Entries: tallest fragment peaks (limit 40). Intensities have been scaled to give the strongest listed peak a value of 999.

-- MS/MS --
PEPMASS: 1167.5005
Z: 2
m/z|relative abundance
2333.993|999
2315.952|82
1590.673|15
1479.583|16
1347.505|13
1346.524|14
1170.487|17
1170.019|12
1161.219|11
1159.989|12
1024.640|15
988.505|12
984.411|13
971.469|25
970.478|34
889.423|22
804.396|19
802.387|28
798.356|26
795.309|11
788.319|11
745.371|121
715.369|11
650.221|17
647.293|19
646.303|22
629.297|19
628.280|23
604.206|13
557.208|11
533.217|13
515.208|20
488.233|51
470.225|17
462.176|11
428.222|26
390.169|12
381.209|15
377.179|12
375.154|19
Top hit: SGTELSAVGSVC[Carbamidomethyl]SDADC[Carbamidomethyl]QEYAK
Est. probability: 90%
Mods: carbamidomethylation on C12 and carbamidomethylation on C17 | Chemical formula: C93H148N26O40S2 | Precursor mass error: +3.3 ppm | Intensity explained: 76% | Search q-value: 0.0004 | From protein: E3 ubiquitin-protein ligase MYCBP2 (Mycbp2, Q7TPH6) | Protein positions: 4434-4455 | Organism: Mus musculus | Neutral mass: 2332.986 Da | Residues whose order the peaks leave open: S1-E4, S6-A7, C12-D14, A15-D16, C17-E19, Y20-K22
Fragment assignments:
375.15: b4
381.21: y3
470.23: b5-H2O
488.23: b5
646.30: b7
745.37: b8
795.31: y14 2+
798.36: y6
802.39: b9
889.42: b10
970.48: b11-H2O
984.41: y8
988.51: b11
1346.52: y11
2333.99: precursor

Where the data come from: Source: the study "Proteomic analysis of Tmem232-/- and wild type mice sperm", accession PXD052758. The sample was obtained from Mus musculus. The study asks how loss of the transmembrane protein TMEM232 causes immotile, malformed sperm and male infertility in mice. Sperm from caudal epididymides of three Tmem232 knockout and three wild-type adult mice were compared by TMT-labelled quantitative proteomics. Conditions of this sample: material: sperm from caudal epididymis; time: 8 weeks old; multiplexed genotypes: Tmem232 knockout and wild type. The digestion used trypsin. MS used: timsTOF Pro. Fragment m/z values are singly charged equivalents where a charge could be assigned, and as recorded otherwise.